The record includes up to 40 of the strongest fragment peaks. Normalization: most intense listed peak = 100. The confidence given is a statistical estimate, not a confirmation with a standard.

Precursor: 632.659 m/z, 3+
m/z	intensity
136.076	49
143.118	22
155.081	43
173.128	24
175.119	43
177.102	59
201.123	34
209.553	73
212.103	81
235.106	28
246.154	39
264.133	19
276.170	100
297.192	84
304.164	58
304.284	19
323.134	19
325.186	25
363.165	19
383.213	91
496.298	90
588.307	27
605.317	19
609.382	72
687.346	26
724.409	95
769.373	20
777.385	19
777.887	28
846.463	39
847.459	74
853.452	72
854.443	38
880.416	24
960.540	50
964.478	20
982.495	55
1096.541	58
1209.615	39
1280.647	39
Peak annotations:
| m/z | ion |
|---|---|
| 136.08 | imm(Y) |
| 155.08 | b(2) |
| 175.12 | y(1) |
| 212.10 | b(3) |
| 235.11 | internal YA |
| 246.15 | y(2) |
| 297.19 | a(4) |
| 325.19 | b(4) |
| 363.17 | internal QYA |
| 383.21 | y(3) |
| 496.30 | y(4) |
| 605.32 | y(10)^2+ |
| 609.38 | y(5) |
| 687.35 | b(7) |
| 724.41 | y(6) |
| 777.39 | y(13)-H2O^2+ |
| 777.89 | y(13)-NH3^2+ |
| 853.45 | y(7) |
| 964.48 | y(8)-H2O |
| 982.50 | y(8) |
| 1096.54 | y(9) |
| 1209.62 | y(10) |
| 1280.65 | y(11) |
Best hit: GPGLQYALNEEDILHAR
How sure: 99%
PTMs: none
Theoretical neutral mass: 1894.9537 Da
Explained intensity: 62%
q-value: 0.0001
From protein: FFD and TFG box motifs protein (TGGT1_269650, A0A125YUH5)

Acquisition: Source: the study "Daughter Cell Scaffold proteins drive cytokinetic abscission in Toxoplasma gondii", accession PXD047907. Species of origin: Toxoplasma gondii GT1. The proteins underwent trypsin digestion. Instrument | Q Exactive.